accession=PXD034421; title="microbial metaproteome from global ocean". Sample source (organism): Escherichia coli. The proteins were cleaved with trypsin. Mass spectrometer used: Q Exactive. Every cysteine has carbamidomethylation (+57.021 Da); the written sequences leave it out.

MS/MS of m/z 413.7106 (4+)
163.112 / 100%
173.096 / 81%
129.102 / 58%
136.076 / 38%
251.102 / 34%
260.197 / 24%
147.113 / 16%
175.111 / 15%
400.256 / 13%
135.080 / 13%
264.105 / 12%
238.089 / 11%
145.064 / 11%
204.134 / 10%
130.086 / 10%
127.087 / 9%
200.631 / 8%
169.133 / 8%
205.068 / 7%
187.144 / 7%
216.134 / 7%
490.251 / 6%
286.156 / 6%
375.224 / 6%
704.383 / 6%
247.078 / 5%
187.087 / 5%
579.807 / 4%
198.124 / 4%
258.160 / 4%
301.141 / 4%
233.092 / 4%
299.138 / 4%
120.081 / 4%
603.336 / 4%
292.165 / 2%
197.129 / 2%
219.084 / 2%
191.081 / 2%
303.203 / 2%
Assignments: 147.113 y1 +K | 260.197 y2 +L | 375.224 y3 +D | 490.251 y4 +D | 603.336 y5 +I | 704.383 y6 +T | 579.807 y9++ +YYK | 129.102 y1-H2O | 130.086 y1-NH3 | 251.102 a2 | 136.076 immonium Y
Hits: {"DYSKYYKTIDDLK": 0.99}
Chemical formula: C76H114N16O25 | Calculated mass: 1650.8141 Da | Precursor error: -0.5 ppm | Intensity explained: 36% | Bond coverage: 7 of 12 | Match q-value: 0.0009 | Source protein: Keratin, type I cytoskeletal 10 (KRT10, P13645) | Position in protein: 195-207 | Taxon: Homo sapiens | Precursor neutral mass: 1650.813 Da